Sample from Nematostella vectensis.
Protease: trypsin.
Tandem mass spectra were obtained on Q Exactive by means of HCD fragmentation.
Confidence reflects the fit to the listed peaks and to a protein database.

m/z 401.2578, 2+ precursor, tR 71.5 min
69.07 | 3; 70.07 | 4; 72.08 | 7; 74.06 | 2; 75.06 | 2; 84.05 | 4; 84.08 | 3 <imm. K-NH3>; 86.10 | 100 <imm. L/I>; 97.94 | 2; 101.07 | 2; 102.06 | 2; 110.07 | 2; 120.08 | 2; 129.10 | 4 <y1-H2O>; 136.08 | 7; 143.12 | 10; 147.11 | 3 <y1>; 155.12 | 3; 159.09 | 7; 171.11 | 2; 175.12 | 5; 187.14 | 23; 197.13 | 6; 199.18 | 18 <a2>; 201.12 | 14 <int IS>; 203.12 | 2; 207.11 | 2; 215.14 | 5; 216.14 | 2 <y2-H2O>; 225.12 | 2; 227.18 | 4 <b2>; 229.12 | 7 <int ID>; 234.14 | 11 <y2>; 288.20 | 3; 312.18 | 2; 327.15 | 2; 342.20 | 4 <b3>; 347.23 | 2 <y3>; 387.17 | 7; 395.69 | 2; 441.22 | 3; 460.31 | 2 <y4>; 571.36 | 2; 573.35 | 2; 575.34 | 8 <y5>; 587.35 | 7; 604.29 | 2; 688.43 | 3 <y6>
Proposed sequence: IIDLISK, fairly high, 95%
Modifications: none | Chemical formula: C37H68N8O11 | Calculated monoisotopic mass: 800.5008 Da | Backbone bonds with an ion: 6 of 6 | Precursor neutral mass: 800.501 Da | Order not shown by the fragments: none